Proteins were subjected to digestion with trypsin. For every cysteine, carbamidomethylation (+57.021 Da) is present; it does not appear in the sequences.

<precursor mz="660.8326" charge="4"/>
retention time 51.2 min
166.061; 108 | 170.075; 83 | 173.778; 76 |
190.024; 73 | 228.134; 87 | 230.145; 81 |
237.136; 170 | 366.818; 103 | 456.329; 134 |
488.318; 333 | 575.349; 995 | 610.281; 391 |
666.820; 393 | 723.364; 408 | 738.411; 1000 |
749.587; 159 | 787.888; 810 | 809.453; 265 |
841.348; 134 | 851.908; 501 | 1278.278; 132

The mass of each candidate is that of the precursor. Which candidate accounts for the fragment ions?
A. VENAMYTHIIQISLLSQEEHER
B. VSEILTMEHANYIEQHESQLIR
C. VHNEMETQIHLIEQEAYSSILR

The answer is C, VHNEMETQIHLIEQEAYSSILR. The number of matched b and y ions is 0 for A, 0 for B and 11 for C.

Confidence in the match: very high, 99%
Peaks accounted for:
| m/z | ion |
|---|---|
| 237.136 | b2 |
| 488.318 | y4 |
| 575.349 | y5 |
| 610.281 | b10++ |
| 666.820 | b11++ |
| 723.364 | b12++ |
| 738.411 | y6 |
| 787.888 | b13++ |
| 809.453 | y7 |
| 841.348 | b7 |
| 851.908 | b14++ |